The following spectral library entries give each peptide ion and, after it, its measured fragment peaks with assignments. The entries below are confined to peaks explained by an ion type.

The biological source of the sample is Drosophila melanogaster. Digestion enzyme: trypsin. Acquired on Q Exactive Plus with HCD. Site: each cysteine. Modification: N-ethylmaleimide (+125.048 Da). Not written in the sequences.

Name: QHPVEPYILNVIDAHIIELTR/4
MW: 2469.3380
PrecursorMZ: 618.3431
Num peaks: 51
175.119 16 y1
186.124 36 y3-H2O++
209.103 9 int(AH)
214.119 25 int(NV)
227.103 9 int(EP)
228.134 40 int(LN)
233.128 14 int(PY-CO)
248.114 16 b2-H2O
249.098 20 b2-NH3
261.123 9 int(PY)
266.125 15 b2
326.171 16 int(PVE)
327.203 22 int(LNV)
341.218 8 int(ILN)
344.674 30 b6++
389.250 14 y3
426.206 14 b7++
437.215 13 int(IDAH)
441.264 20 y7++
445.218 11 b4-NH3
462.246 8 b4
476.782 31 y8++
482.748 19 b8++
518.294 21 y4
534.296 35 y9++
573.278 20 b5-H2O
574.261 34 b5-NH3
586.287 14 int(PVEPY)
590.838 93 y10++
591.289 42 b5
631.378 63 y5
640.372 49 y11++
688.340 13 b6
688.881 20 y12-NH3++
697.394 100 y12++
744.461 64 y6
745.419 9 y13-NH3++
745.924 10 y13-NH3++ isotope
753.935 83 y13++
810.477 16 y14++
833.393 28 b7-H2O
834.380 32 b7-NH3
851.404 97 b7
881.520 47 y7
946.478 14 b8-H2O
947.466 16 b8-NH3
952.557 32 y8
964.488 57 b8
1067.584 68 y9
1077.572 9 b9
1180.668 43 y10
ID confidence: secure

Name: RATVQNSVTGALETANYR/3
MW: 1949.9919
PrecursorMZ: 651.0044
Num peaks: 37
136.076 15 imm. Y
159.076 13 int(TG)
173.129 40 int(TV-CO)
175.119 18 y1
201.123 35 int(TV)
215.139 8 int(LE-CO)
230.114 16 int(TGA)
243.134 14 int(LE)
278.665 9 b5++
335.685 12 b6++
370.196 51 b7-H2O++
379.201 43 b7++
419.729 10 b8-H2O++
428.263 20 b4
452.226 16 y3
470.255 15 b9-H2O++
479.260 18 b9++
523.263 36 y4
534.285 9 b11-H2O++
543.290 14 b11++
556.321 35 b5
624.311 74 y5
645.335 10 parent-NH3+++
670.363 23 b6
735.343 10 y6-H2O
739.384 34 b7-H2O
753.352 100 y6
757.396 42 b7
828.471 15 a8
856.464 42 b8
866.439 52 y7
937.474 15 y8
957.514 8 b9
994.493 45 y9
1014.533 16 b10
1085.569 45 b11
1095.543 86 y10
ID confidence: secure

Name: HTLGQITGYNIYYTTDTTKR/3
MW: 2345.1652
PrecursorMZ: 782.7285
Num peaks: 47
175.119 18 y1
200.140 5 int(NI-CO)
228.134 5 int(NI)
239.114 31 b2
278.114 8 int(YN)
299.139 7 int(YY-CO)
299.171 5 int(LGQ)
327.134 5 int(YY)
335.135 10 int(GYN)
395.714 13 b8-H2O++
411.719 9 y7++
436.184 11 int(TGYN)
486.251 8 b9++
493.251 11 y8++
505.310 21 y4
537.278 17 b5
543.273 14 b10++
574.783 21 y9++
590.808 7 b11-H2O++
599.815 26 b11++
620.338 13 y5
650.363 24 b6
721.384 30 y6
733.400 10 b7-H2O
751.415 16 b7
776.727 16 parent-H2O+++
790.420 7 b8-H2O
808.432 34 b8
822.432 74 y7
848.915 6 y14++
905.454 5 y15++
967.487 6 y8-H2O
971.496 24 b9
985.495 99 y8
997.988 7 y17++
1054.542 14 y18++
1067.526 12 b10-H2O
1085.537 60 b10
1105.061 5 y19++
1130.546 6 y9-H2O
1148.558 100 y9
1180.614 6 b11-H2O
1198.623 39 b11
1261.643 14 y10
1361.682 14 b12
1375.681 12 y11
1595.771 6 y13
ID confidence: secure

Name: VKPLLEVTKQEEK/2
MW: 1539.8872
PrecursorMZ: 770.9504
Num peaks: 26
129.102 33 y1-H2O
130.086 2 y1-NH3
147.113 4 y1
211.144 4 b2-NH3
228.171 6 b2
258.144 1 y2-H2O
276.155 2 y2
324.228 2 int(PLL)
405.196 1 y3
453.270 2 int(PLLE)
533.255 2 y4
552.299 2 y9++
552.338 2 int(PLLEV)
608.845 1 y10++
648.362 3 y11-H2O++
657.369 100 y11++
697.898 1 b12++
712.408 1 y12-H2O++
721.414 6 y12++
762.398 2 y6
861.467 5 y7
990.510 6 y8
1103.589 8 y9
1216.680 2 y10
1265.746 2 b11
1313.731 24 y11
ID confidence: secure

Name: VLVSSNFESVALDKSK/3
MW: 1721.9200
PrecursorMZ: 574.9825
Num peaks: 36
120.081 20 imm. F
129.102 25 y1-H2O
130.087 8 y1-NH3
147.113 15 y1
159.113 7 int(VS-CO)
171.113 3 int(VA)
185.165 100 a2
187.108 12 int(VS)
202.082 4 int(SN)
213.160 57 b2
234.145 7 y2
289.114 5 int(SSN)
312.228 4 b3
349.151 7 int(SNF)
362.240 10 y3
436.183 5 int(SSNF)
477.268 11 y4
562.304 3 y10++
590.351 10 y5
619.325 7 y11++
661.389 22 y6
662.841 18 y12++
697.352 4 y13-H2O++
697.851 4 y13-H2O++ isotope
706.357 46 y13++
746.889 6 y14-H2O++
747.381 7 y14-NH3++
755.892 60 y14++
760.457 8 y7
812.433 9 y15++
847.487 27 y8
976.532 22 y9
1123.601 13 y10
1237.645 5 y11
1324.668 3 y12
1325.678 4 y12 isotope
ID confidence: secure